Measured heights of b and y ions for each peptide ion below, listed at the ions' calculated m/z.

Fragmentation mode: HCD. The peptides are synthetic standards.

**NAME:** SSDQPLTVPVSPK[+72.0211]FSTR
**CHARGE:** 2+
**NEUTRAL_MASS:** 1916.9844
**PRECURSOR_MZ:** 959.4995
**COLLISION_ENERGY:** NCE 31
mass	Relative intensity	label
175.071	5	b2
175.119	4	y1
276.167	1	y2
290.098	4	b3
363.199	2	y3
418.157	10	b4
510.267	1	y4
515.210	2	b5
545.798	1	y9++
595.332	1	y10++
628.294	6	b6
702.398	1	y12++
729.341	4	b7
750.925	1	y13++
778.404	1	b14++
807.436	7	y6
828.410	3	b8
894.468	5	y7
993.536	1	y8
1090.589	100	y9
1189.658	13	y10
1290.705	9	y11
1403.789	2	y12
1500.842	8	y13

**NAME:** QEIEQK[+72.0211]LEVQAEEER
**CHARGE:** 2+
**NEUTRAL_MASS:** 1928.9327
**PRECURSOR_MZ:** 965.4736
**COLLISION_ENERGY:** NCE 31
mass	Relative intensity	label
175.119	58	y1
258.108	53	b2
304.162	22	y2
371.193	44	b3
433.204	13	y3
500.235	20	b4
628.294	24	b5
633.284	45	y5
749.375	6	b12++
761.342	91	y6
860.411	58	y7
989.453	98	y8
1102.537	100	y9
1169.605	4	b9
1297.663	2	b10
1302.654	66	y10
1430.712	28	y11
1559.755	39	y12
1626.786	2	b13
1672.839	20	y13

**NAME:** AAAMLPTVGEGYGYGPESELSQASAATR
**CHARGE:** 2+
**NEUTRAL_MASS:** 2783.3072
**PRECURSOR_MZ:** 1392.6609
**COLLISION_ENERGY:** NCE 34
mass	Relative intensity	label
143.081	19	b2
175.119	14	y1
214.119	100	b3
276.167	8	y2
345.159	32	b4
347.204	8	y3
418.241	8	y4
458.243	16	b5
505.273	14	y5
576.310	19	y6
704.369	10	y7
791.401	23	y8
904.485	15	y9
1033.527	9	y10
1120.559	22	y11
1346.655	22	y13
1403.676	47	y14
1566.740	12	y15
1623.761	30	y16
1786.824	5	y17
1843.846	17	y18

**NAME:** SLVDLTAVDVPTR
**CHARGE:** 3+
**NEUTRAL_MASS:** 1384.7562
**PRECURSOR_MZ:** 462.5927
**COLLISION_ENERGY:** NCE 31
mass	Relative intensity	label
175.119	40	y1
187.113	21	y3++
201.123	32	b2
236.648	2	y4++
276.167	16	y2
300.192	5	b3
343.695	1	y6++
373.219	100	y3
379.214	6	y7++
415.219	9	b4
429.738	1	y8++
472.288	50	y4
528.303	4	b5
587.315	83	y5
593.327	3	y11++
629.350	9	b6
649.869	1	y12++
686.383	17	y6
700.388	8	b7
757.420	13	y7
799.456	1	b8
858.468	7	y8
914.483	4	b9
1013.551	1	b10
1086.579	3	y10

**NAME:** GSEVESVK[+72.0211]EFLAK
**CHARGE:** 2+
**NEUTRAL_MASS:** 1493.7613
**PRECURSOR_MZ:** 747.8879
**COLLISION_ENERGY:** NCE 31
mass	Relative intensity	label
145.061	33	b2
147.113	100	y1
218.150	37	y2
274.103	91	b3
331.234	15	y3
373.172	44	b4
478.302	32	y4
502.214	33	b5
589.246	3	b6
607.345	11	y5
611.340	2	y10++
674.835	5	b12++
807.461	53	y6
906.529	24	y7
993.562	76	y8
1017.474	3	b9
1122.604	52	y9
1221.672	10	y10
1277.626	1	b11
1348.663	1	b12

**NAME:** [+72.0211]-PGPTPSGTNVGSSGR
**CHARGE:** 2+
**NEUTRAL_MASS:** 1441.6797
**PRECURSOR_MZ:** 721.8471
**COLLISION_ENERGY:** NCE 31
mass	Relative intensity	label
170.081	15	b1
175.119	6	y1
227.103	3	b2
232.140	5	y2
319.172	5	y3
324.155	4	b3
406.204	5	y4
425.203	5	b4
463.226	18	y5
509.749	44	y11++
522.256	1	b5
560.273	3	y12++
562.294	4	y6
608.799	4	y13++
637.310	2	y14++
676.337	10	y7
767.357	1	b8
777.385	5	y8
834.406	17	y9
921.438	9	y10
980.468	1	b10
1018.491	100	y11
1119.539	6	y12
1216.592	10	y13
1273.613	10	y14

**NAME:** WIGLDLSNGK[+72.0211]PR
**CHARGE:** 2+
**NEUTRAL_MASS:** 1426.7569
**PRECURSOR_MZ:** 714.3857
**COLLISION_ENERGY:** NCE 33
mass	Relative intensity	label
175.119	4	y1
272.172	66	y2
300.171	10	b2
357.192	10	b3
470.276	1	b4
472.288	1	y3
529.309	6	y4
585.303	2	b5
621.346	1	y11++
643.352	8	y5
730.384	27	y6
843.468	26	y7
956.484	1	b9
958.495	31	y8
1071.579	8	y9
1128.601	100	y10
1241.685	11	y11

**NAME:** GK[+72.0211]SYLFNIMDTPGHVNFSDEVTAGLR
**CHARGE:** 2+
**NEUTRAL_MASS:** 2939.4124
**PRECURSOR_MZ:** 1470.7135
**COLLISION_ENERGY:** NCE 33
mass	Relative intensity	label
175.119	28	y1
258.145	30	b2
345.177	20	b3
345.224	15	y3
517.309	22	y5
616.378	18	y6
621.324	14	b5
745.420	58	y7
947.479	19	y9
1094.548	18	y10
1208.591	52	y11
1307.659	26	y12
1598.792	100	y15
1699.840	39	y16

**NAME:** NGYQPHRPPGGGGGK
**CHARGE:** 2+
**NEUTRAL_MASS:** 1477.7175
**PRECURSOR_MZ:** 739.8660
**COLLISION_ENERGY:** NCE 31
mass	Relative intensity	label
147.113	2	y1
172.072	32	b2
204.134	2	y2
261.156	4	y3
318.177	1	y4
335.135	92	b3
375.199	10	y5
427.207	1	b7++
432.220	3	y6
460.246	18	y10++
463.194	7	b4
508.773	41	y11++
529.273	6	y7
572.802	2	y12++
609.792	16	b12++
626.326	79	y8
638.302	8	b13++
654.334	2	y13++
682.845	13	y14++
697.305	2	b6
782.427	24	y9
853.406	32	b7
919.486	12	y10
950.459	3	b8
1016.538	100	y11
1144.597	5	y12
1161.555	1	b11

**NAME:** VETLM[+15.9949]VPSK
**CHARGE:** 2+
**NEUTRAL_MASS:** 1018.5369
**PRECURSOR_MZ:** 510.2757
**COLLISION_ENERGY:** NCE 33
mass	Relative intensity	label
147.113	28	y1
229.118	49	b2
234.145	11	y2
330.166	7	b3
331.198	100	y3
430.266	18	y4
577.301	22	y5
590.285	2	b5
690.385	17	y6
791.433	71	y7
920.476	22	y8